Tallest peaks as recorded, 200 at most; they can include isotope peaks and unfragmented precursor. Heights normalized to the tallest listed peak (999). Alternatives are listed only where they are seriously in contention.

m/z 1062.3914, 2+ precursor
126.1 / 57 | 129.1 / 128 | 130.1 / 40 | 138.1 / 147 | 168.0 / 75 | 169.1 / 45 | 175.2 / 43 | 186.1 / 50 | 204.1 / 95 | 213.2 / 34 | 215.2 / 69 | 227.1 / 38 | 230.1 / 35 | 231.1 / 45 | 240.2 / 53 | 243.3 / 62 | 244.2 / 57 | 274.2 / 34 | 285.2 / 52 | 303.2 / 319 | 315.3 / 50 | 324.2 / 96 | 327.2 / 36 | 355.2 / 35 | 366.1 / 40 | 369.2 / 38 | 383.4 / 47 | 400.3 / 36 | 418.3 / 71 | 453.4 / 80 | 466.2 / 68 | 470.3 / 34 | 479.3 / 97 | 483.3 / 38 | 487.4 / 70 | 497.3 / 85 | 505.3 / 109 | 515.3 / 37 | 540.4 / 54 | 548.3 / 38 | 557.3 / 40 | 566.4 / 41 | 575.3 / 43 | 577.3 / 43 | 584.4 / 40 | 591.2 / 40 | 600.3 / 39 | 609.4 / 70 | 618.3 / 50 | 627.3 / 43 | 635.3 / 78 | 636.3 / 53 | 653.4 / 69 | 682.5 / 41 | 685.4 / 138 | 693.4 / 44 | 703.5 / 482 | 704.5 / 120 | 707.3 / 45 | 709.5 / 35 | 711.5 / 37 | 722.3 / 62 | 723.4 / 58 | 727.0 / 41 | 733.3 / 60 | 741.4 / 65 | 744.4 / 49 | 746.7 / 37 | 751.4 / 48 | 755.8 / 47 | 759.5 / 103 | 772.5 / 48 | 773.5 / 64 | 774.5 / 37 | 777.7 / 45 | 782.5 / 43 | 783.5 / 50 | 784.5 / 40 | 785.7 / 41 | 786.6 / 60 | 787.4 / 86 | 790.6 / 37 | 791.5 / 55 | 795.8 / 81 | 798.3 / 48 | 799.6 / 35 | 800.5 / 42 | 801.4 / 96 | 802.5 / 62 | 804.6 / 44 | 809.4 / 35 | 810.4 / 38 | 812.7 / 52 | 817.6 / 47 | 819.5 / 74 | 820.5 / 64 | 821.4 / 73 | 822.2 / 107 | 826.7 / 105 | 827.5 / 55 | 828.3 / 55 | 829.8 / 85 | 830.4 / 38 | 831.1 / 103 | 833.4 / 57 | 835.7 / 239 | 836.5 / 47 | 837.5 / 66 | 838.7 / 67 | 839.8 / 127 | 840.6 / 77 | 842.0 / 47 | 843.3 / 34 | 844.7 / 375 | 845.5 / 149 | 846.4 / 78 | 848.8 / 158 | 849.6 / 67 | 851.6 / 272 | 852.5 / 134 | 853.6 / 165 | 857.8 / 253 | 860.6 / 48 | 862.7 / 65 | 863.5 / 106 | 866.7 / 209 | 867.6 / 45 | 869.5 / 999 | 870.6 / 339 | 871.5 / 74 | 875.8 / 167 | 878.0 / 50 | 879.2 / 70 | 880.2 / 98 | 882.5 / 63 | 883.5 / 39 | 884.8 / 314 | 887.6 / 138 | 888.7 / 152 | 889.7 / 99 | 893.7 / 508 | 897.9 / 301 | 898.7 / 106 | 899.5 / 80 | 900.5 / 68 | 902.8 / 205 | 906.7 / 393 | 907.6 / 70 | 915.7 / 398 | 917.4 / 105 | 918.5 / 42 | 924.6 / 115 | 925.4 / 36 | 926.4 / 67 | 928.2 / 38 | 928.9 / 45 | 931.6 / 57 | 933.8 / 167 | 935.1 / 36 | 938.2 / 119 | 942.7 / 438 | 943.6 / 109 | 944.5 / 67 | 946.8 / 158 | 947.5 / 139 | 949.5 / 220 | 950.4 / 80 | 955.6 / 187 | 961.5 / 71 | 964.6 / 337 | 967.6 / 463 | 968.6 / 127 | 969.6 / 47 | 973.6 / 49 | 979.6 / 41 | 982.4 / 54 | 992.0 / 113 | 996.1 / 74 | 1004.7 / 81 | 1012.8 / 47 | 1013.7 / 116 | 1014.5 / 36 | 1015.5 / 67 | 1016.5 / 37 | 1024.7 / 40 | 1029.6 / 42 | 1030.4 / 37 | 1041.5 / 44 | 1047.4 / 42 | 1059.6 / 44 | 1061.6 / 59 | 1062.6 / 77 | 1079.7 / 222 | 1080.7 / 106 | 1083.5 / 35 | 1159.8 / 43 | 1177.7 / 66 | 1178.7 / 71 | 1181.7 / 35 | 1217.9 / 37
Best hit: T[+79.9663]SS[+79.9663]KESS[+79.9663]PIPS[+79.9663]PTSDRK (very low, 25%); else T[+79.9663]S[+79.9663]SKESS[+79.9663]PIPS[+79.9663]PTSDRK (very low, 20%); else TS[+79.9663]S[+79.9663]KESS[+79.9663]PIPS[+79.9663]PTSDRK (very low, 15%); else T[+79.9663]SS[+79.9663]KES[+79.9663]SPIPS[+79.9663]PTSDRK (very low, 5%); else other (very low, 35%)
The fragments leave the site open.
Measured neutral mass: 2122.768 Da
Fragment assignments (top candidate):
ion	m/z
y8-H3PO4	869.5
y6	703.5
y8	967.6
y2	303.2
y10-H3PO4	1079.7
y8-H2O	949.5
b7	947.5
y6-H2O	685.4
y1-H2O	129.1
y8 M+1	968.6
y6 M+1	704.5
parent-H3PO4++	1013.7
y4	505.3
y8-H2O M+1	950.4
y3	418.3
b4-H3PO4	466.2
y10	1177.7
y7-H3PO4	772.5
b5	693.4
b9-H3PO4	1059.6

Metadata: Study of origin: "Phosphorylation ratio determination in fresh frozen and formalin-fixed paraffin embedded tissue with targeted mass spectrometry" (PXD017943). The sample comes from Homo sapiens. The peptides were measured on Orbitrap Fusion Lumos. Fragment m/z values are accurate only to about 0.5.